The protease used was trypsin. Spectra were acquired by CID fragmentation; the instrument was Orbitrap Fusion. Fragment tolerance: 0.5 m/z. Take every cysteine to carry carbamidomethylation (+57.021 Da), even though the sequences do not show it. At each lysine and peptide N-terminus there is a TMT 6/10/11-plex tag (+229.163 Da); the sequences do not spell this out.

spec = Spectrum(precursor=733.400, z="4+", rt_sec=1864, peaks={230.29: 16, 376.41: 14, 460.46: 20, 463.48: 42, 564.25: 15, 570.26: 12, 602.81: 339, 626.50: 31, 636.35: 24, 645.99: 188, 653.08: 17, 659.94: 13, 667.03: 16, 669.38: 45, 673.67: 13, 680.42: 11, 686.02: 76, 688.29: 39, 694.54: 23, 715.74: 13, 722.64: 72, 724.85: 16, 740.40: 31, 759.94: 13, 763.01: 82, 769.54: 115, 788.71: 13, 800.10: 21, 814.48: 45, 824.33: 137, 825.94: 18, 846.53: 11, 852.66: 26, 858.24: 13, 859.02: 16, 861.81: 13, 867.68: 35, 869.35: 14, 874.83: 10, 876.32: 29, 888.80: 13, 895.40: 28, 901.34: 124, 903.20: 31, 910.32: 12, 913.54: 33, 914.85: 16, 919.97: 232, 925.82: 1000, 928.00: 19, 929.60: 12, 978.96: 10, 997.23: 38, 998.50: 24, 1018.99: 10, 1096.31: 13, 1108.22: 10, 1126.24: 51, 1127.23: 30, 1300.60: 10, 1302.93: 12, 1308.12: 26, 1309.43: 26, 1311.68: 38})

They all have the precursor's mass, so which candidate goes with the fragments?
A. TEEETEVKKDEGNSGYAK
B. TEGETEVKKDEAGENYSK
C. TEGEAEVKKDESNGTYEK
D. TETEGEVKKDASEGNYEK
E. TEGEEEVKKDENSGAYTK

Choice B, TEGETEVKKDEAGENYSK.

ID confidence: 99%
Peak labels: 602.81: b10+++; 824.33: y16+++; 769.54: b15+++; 867.68: y17+++; 626.50: y3; 903.20: b10++; 740.40: y4; 876.32: b6; 800.10: y10++